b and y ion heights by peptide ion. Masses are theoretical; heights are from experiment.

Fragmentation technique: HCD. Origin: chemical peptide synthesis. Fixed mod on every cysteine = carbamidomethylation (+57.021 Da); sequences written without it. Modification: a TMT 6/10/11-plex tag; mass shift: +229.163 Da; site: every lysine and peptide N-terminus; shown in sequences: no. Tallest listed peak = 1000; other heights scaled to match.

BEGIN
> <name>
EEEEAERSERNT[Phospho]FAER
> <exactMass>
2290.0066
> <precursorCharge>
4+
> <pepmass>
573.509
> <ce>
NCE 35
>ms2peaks
(175.119 780) "y1"
(304.162 120) "y2"
(359.213 110) "b1"
(375.199 430) "y3"
(488.255 300) "b2"
(492.237 370) "b10^3+"
(515.898 240) "y12^3+"
(522.267 1000) "y4"
(530.252 340) "b11^3+"
(551.764 120) "b7^2+"
(558.913 140) "y13^3+"
(590.590 150) "b12^3+"
(617.298 740) "b3"
(659.802 170) "b9^2+"
(663.291 100) "b14^3+"
(673.304 90) "y10^2+"
(706.306 200) "b15^3+"
(746.341 540) "b4"
(817.378 110) "b5"
END

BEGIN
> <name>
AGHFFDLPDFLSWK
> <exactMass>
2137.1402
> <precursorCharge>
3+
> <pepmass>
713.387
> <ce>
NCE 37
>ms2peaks
(120.081 180) "immonium F"
(248.147 110) "b3^2+"
(301.207 10) "b1"
(321.682 180) "b4^2+"
(358.229 30) "b2"
(376.276 240) "y1"
(395.216 70) "b5^2+"
(452.729 1000) "b6^2+"
(495.288 340) "b3"
(509.271 100) "b7^2+"
(557.798 20) "b8^2+"
(562.355 210) "y2"
(615.311 120) "b9^2+"
(642.356 80) "b4"
(649.387 390) "y3"
(762.471 100) "y4"
(789.424 30) "b5"
(904.451 220) "b6"
(909.540 60) "y5"
(1017.536 80) "b7"
(1024.567 40) "y6"
(1121.619 90) "y7"
(1229.615 10) "b9"
END

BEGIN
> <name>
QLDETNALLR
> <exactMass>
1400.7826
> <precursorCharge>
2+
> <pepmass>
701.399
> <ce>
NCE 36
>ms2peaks
(175.119 900) "y1"
(288.203 130) "y2"
(358.229 600) "b1"
(471.313 250) "b2"
(472.324 130) "y4"
(586.340 710) "b3"
(715.382 390) "b4"
(816.457 1000) "y7"
(930.473 400) "b6"
(931.484 420) "y8"
(1001.510 750) "b7"
(1044.568 580) "y9"
(1114.594 460) "b8"
(1227.678 190) "b9"
END

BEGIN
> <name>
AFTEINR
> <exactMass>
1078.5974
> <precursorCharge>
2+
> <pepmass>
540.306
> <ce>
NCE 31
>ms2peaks
(175.119 540) "y1"
(289.162 40) "y2"
(301.207 240) "b1"
(402.246 390) "y3"
(448.276 150) "b2"
(549.323 180) "b3"
(632.336 110) "y5"
(678.366 1000) "b4"
(779.405 270) "y6"
(791.450 400) "b5"
(905.493 310) "b6"
END

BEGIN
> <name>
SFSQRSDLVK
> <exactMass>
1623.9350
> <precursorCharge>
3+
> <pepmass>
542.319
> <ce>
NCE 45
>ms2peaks
(317.202 280) "b1"
(376.276 1000) "y1"
(418.235 90) "b5^2+"
(464.271 290) "b2"
(473.798 20) "y6^2+"
(475.344 400) "y2"
(519.264 440) "b7^2+"
(551.303 260) "b3"
(575.806 50) "b8^2+"
(588.428 260) "y3"
(625.341 30) "b9^2+"
(679.361 140) "b4"
(703.455 80) "y4"
(790.487 150) "y5"
(1037.521 70) "b7"
END

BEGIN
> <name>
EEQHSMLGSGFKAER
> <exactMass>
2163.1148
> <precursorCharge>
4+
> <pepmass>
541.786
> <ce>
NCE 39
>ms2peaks
(175.119 490) "y1"
(359.213 130) "b1"
(377.190 390) "b4^2+"
(420.706 590) "b5^2+"
(468.777 60) "y6^2+"
(486.226 80) "b6^2+"
(488.255 420) "b2"
(512.293 70) "y7^2+"
(516.943 50) "y12^3+"
(540.804 710) "y8^2+"
(597.346 710) "y9^2+"
(616.314 1000) "b3"
(662.866 530) "y10^2+"
(664.008 60) "b14^3+"
(706.382 650) "y11^2+"
(753.373 50) "b4"
(774.911 50) "y12^2+"
(1080.600 40) "y8"
END

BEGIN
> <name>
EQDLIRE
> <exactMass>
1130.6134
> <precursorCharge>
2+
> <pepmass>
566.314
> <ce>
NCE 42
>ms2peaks
(148.060 20) "y1"
(304.162 80) "y2"
(359.213 120) "b1"
(417.246 30) "y3"
(487.271 110) "b2"
(492.787 50) "b6^2+"
(530.330 370) "y4"
(602.298 1000) "b3"
(645.357 40) "y5"
(715.382 360) "b4"
(773.415 100) "y6"
(828.466 80) "b5"
END

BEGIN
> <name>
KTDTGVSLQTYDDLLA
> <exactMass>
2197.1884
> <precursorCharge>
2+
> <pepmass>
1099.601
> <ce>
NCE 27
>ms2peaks
(587.428 20) "b1"
(630.882 30) "b8^2+"
(694.911 130) "b9^2+"
(745.435 130) "b10^2+"
(803.503 100) "b3"
(826.967 80) "b11^2+"
(884.480 260) "b12^2+"
(904.550 10) "b4"
(941.994 1000) "b13^2+"
(961.572 10) "b5"
(998.536 800) "b14^2+"
(1055.078 490) "b15^2+"
(1060.640 60) "b6"
(1147.672 20) "b7"
(1260.756 40) "b8"
(1388.815 50) "b9"
(1489.863 20) "b10"
END

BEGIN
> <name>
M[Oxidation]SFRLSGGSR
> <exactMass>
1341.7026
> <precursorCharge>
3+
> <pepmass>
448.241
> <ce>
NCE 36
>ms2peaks
(175.119 380) "y1"
(232.117 10) "y5^2+"
(262.151 50) "y2"
(319.172 90) "y3"
(366.709 50) "y7^2+"
(376.194 460) "y4"
(384.207 30) "b4^2+"
(440.243 880) "y8^2+"
(440.749 340) "b5^2+"
(463.226 1000) "y5"
(464.238 280) "b2"
(483.759 670) "y9^2+"
(484.265 260) "b6^2+"
(541.287 70) "b8^2+"
(576.310 690) "y6"
(584.803 20) "b9^2+"
END

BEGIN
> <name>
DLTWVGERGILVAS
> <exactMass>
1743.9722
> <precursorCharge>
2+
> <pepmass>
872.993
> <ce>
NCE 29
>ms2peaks
(345.197 428) "b1"
(458.281 143) "b2"
(559.329 143) "b3"
(593.833 143) "y11^2+"
(678.877 143) "b10^2+"
(735.419 428) "b11^2+"
(745.408 143) "b4"
(784.954 1000) "b12^2+"
(820.472 857) "b13^2+"
(844.477 286) "b5"
(901.498 286) "b6"
END

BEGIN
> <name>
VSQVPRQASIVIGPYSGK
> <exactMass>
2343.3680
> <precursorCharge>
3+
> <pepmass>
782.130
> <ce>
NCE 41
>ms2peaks
(329.239 410) "b1"
(376.276 410) "y1"
(390.726 50) "y5^2+"
(416.271 150) "b2"
(419.237 40) "y6^2+"
(433.297 570) "y2"
(448.779 170) "b6^2+"
(520.329 960) "y3"
(525.313 40) "y8^2+"
(544.329 610) "b3"
(548.327 50) "b8^2+"
(591.843 580) "b9^2+"
(643.398 1000) "b4"
(648.385 620) "b10^2+"
(683.393 360) "y4"
(697.919 580) "b11^2+"
(754.462 140) "b12^2+"
(780.445 460) "y5"
(782.972 200) "b13^2+"
(837.467 900) "y6"
(851.496 90) "y14^2+"
(896.552 50) "b6"
(950.551 300) "y7"
(1008.576 110) "y17^2+"
(1049.619 110) "y8"
(1095.647 190) "b8"
(1182.679 60) "b9"
(1295.763 50) "b10"
(1394.832 80) "b11"
(1564.937 40) "b13"
END

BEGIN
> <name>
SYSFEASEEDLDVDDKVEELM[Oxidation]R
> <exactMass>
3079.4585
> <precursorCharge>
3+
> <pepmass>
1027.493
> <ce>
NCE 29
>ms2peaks
(175.119 500) "y1"
(317.202 333) "b1"
(435.238 167) "y3"
(480.266 333) "b2"
(575.329 833) "y7^2+"
(632.842 667) "y8^2+"
(714.366 333) "b4"
(739.890 833) "y10^2+"
(843.409 667) "b5"
(853.945 500) "y12^2+"
(914.446 667) "b6"
(1001.478 333) "b7"
(1119.536 167) "y17^2+"
(1130.520 333) "b8"
(1145.044 167) "b16^2+"
(1194.578 167) "b17^2+"
(1259.100 500) "b18^2+"
(1259.563 667) "b9"
(1323.621 500) "b19^2+"
(1374.590 1000) "b10"
(1453.681 167) "b21^2+"
(1602.701 667) "b12"
(1816.796 333) "b14"
(1931.823 333) "b15"
END